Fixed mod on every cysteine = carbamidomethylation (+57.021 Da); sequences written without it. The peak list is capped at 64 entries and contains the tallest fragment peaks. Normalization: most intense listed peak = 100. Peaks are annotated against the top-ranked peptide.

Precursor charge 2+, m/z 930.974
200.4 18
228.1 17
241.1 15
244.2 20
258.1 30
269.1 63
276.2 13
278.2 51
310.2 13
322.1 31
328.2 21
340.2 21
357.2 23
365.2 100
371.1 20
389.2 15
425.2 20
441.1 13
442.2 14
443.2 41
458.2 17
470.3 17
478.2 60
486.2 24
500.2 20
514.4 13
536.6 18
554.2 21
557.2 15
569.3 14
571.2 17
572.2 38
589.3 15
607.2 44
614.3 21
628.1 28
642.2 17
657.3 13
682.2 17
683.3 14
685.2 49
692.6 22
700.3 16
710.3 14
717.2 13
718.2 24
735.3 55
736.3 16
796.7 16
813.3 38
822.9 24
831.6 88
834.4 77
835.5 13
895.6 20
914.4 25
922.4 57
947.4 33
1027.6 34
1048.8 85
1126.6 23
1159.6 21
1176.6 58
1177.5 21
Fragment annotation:
m/z 276.2: y2
m/z 389.2: y3
m/z 710.3: y6
m/z 269.1: b2
m/z 340.2: b3
m/z 500.2: b4
m/z 628.1: b5
m/z 371.1: y3-H2O
m/z 322.1: b3-H2O
m/z 241.1: a2
m/z 922.4: parent-H2O²⁺
Top candidate: HMACKPAELLSSFLEK
Conf.: almost certain
Other candidates: -
Modified residues: only the fixed ones
Molecular formula: C82H133N21O24S2
Calculated mass: 1859.9274 Da
Intensity explained: 16%
Backbone bonds with an ion: 7 of 15
Protein: Uncharacterized protein YqjN (yqjN, P54551)
Location: 96-111
Organism: Bacillus subtilis
Observed mass: 1859.933 Da
Residues the ladder does not order: H1-M2, P6-L10, S11-F13, E15-K16

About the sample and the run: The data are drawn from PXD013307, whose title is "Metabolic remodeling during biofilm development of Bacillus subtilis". The sample under study is from Bacillus subtilis subsp. subtilis NCIB 3610 = ATCC 6051 = DSM 10. The sample: strain: NCIB 3610; material: pellicle biofilm cells; time: 32 h. Proteins were proteolysed with trypsin. Fragmentation technique: HCD. Expect fragment mass errors of up to 0.5 m/z.